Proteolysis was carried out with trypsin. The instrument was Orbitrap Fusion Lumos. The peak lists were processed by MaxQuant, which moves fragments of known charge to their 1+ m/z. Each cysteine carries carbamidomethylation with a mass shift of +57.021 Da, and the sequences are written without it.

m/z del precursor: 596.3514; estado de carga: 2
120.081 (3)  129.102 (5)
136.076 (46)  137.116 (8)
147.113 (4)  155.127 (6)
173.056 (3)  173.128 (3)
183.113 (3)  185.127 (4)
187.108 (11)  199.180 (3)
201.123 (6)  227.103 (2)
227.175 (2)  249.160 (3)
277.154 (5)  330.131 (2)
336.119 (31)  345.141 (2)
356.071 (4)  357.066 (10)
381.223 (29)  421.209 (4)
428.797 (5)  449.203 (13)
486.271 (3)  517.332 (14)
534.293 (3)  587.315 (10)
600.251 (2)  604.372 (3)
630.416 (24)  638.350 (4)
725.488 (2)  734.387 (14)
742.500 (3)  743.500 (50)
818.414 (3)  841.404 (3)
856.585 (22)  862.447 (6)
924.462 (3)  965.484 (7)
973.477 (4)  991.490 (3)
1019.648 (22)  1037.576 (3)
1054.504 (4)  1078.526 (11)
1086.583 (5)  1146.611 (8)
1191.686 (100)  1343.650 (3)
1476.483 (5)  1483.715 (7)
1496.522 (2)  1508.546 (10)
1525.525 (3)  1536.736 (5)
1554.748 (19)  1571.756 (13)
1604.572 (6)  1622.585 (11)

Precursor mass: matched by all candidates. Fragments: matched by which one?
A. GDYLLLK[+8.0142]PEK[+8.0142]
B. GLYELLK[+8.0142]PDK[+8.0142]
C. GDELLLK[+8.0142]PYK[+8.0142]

Best fit: A

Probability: 99%
Annotated peaks:
155.13  y1
381.22  y3
517.33  y4
630.42  y5
743.50  y6
856.59  y7
428.80  y7++
1019.65  y8
173.06  b2
336.12  b3
449.20  b4
1037.58  b9
137.12  y1-H2O
725.49  y6-H2O
421.21  a4
199.18  internal-LL-CO
227.10  internal-PE
227.18  internal-LL
249.16  internal-YL-CO
277.15  internal-YL
136.08  imm Y